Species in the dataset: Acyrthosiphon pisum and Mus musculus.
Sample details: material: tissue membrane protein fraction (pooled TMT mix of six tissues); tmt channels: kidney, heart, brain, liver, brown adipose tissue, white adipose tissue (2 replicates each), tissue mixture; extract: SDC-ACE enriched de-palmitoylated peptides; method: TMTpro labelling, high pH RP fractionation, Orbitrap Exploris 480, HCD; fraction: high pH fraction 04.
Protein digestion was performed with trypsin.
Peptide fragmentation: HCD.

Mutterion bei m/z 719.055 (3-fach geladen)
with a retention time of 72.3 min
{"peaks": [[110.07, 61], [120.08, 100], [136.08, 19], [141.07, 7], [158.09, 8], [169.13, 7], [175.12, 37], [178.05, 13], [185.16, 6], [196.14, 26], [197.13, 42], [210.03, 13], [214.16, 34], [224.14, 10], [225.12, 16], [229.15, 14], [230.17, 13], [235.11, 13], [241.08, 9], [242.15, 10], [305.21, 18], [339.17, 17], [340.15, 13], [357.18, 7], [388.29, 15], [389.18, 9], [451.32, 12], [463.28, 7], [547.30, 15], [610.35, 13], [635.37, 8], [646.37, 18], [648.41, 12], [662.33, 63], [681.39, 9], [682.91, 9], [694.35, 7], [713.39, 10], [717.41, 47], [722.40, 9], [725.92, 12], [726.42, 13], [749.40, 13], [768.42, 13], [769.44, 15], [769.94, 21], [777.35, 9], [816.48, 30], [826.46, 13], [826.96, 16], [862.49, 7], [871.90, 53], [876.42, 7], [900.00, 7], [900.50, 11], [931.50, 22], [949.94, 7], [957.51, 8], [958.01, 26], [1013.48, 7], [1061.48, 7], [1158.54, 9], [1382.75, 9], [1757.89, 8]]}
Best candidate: QLDFNSSK[TMTpro]DVAVMQLR
Reliability: very high, 99%
PTMs: a TMTpro tag on K8
Chemical formula: C87[13C]7H156N24[15N]2O29S
Calculated monoisotopic mass: 2154.1428 Da
Bond coverage: 11 of 15
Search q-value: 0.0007
Protein: Coatomer subunit alpha (Copa, Q8CIE6)
Position in protein: 343-358
Species: Mus musculus
Observed mass: 2154.143 Da
Fragment ions:
y1	175.12
y4	547.30
y5	646.37
y6	717.41
y7	816.48
y8	931.50
y10^2	725.92
y11^2	769.44
y12^2	826.46
y13^2	900.00
y14^2	957.51
b2	242.15
b3	357.18
y1-17	158.09
b2-18	224.14
b2-17	225.12
b3-18	339.17
b3-17	340.15
a2	214.16
prec-17^3	713.39
int(SK[TMTpro]D)	635.37
int(SSK[TMTpro]D)	722.40
imm. F	120.08
whole tag	305.21
y10^2+i	726.42
y11^2+i	769.94
y12^2+i	826.96
y13^2+i	900.50